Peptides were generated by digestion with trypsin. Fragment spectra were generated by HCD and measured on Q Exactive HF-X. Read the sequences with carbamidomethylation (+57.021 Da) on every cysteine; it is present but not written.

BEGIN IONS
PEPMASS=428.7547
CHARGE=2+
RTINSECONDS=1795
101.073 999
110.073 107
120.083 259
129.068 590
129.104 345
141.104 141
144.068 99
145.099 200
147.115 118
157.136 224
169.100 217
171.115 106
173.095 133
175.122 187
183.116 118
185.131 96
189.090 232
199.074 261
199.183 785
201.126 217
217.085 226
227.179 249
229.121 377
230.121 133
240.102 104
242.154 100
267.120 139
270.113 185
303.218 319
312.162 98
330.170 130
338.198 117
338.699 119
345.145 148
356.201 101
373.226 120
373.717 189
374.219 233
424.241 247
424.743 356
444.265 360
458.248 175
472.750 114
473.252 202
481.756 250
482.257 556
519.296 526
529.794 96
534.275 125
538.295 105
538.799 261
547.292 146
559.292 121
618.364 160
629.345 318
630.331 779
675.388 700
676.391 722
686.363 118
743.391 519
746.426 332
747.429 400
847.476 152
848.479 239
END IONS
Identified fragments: y1 +R at 175.122, y3 +PT at 373.226, y4 +A at 444.265, y5 +N[Deamidated] at 559.292, y6 +A at 630.331, b2 +II at 227.179, y3-NH3 at 356.201, a2 at 199.183
Suggested sequence: IIAN[Deamidated]APTR
Confidence: strong
Next best: n/a
Modifications: deamidation on N4
Molecular formula: C37H65N11O12
Monoisotopic mass: 855.4814 Da
Error: +15.7 ppm
Intensity explained: 16%
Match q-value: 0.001
Precursor neutral mass: 855.495 Da
Residues whose order the peaks leave open: P6-T7